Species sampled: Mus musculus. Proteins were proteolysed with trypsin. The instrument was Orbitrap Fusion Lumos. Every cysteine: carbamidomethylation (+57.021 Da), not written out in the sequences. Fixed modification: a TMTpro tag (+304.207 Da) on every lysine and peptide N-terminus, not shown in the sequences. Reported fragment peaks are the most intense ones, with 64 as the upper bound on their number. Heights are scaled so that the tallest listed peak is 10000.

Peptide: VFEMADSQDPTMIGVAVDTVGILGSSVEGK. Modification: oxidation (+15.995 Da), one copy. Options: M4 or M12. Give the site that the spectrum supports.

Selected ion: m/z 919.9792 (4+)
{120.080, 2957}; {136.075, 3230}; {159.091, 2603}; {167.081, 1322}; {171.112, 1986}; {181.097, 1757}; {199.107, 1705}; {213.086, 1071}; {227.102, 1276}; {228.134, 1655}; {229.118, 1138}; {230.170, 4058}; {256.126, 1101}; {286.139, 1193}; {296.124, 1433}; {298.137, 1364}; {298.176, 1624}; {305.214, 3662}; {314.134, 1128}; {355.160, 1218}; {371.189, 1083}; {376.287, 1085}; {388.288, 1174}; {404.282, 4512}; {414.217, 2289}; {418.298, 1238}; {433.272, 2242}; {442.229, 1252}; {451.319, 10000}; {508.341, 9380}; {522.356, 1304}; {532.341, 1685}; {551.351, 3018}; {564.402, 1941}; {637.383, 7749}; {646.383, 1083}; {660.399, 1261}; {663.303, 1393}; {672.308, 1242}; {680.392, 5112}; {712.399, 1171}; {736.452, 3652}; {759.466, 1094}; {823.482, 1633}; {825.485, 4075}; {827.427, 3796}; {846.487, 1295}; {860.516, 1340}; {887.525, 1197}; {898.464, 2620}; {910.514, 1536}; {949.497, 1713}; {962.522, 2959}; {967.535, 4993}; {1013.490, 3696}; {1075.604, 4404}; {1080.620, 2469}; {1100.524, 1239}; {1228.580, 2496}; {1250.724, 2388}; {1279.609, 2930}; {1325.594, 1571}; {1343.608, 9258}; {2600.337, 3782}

M4, not M12, is consistent with b4 at 827.427, b6 at 1013.490 and b9 at 1343.608. The peptide is VFEM[Oxidation]ADSQDPTMIGVAVDTVGILGSSVEGK; the site is M4.

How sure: near certain, 99%
Ion assignments:
451.319	y1
508.341	y2
637.383	y3
736.452	y4
823.482	y5
910.514	y6
967.535	y7
1080.620	y8
1250.724	y10
404.282	b1
551.351	b2
680.392	b3
827.427	b4
898.464	b5
1013.490	b6
1100.524	b7
1228.580	b8
1343.608	b9
949.497	b6-CH4SO
1279.609	b9-CH4SO
1325.594	b9-H2O
376.287	a1
171.112	internal IG
181.097	internal PT-H2O
199.107	internal PT
213.086	internal DP
228.134	internal GVA
229.118	internal VE
286.139	internal AVD
296.124	internal DPT-H2O
314.134	internal DPT
120.080	F immonium
305.214	intact tag